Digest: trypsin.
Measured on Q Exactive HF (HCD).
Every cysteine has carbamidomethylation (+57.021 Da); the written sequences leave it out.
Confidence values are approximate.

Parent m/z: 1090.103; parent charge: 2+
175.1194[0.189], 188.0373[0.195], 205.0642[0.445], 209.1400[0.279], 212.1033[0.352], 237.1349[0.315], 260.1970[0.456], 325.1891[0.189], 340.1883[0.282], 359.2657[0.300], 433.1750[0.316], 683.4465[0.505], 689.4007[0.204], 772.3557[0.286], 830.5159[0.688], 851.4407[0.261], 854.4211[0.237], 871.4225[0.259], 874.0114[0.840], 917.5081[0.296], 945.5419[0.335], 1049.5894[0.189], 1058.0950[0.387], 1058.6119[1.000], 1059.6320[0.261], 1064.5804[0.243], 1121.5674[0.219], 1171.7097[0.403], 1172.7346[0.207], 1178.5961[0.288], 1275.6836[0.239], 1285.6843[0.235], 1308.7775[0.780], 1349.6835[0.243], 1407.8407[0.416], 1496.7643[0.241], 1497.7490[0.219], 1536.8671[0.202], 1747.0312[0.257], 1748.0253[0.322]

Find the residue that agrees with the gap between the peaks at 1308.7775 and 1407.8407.
The match is valine (V): gap 99.0632, residue mass 99.0684.

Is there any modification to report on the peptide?
Yes. What should be reported: oxidation on M2.

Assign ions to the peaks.
y15++ 874.01 | y11 1308.78 | y7 830.52 | y6 683.45 | y2 260.20 | b2 205.06 | y12 1407.84 | y10 1171.71 | precursor-CH4SO++ 1058.10 | PN internal 212.10 | y8 945.54 | y15 13C 1748.03 | b4 433.18 | VH internal 237.13 | y3 359.27 | b7 772.36 | PLE internal 340.19 | VH-CO internal 209.14 | b8 871.42 | y15 1747.03 | b12 1349.68 | b15++ 854.42 | b12-CH4SO 1285.68 | b10 1121.57 | PLEVHL internal 689.40 | y13 1536.87 | PNI internal 325.19

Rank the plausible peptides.
GM[Oxidation]LDPLEVHLLDFPNIVIK
Posterior probability: 0.99

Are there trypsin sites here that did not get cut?
Count: 0.

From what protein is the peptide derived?
Pre-mRNA-processing-splicing factor 8 (PRPF8, Q6P2Q9), residues 1867 to 1885.

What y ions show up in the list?
y2, y3, y6, y7, y8, y10, y11, y12, y13 and y15.

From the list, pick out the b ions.
b2, b4, b7, b8, b10, b12 and b15.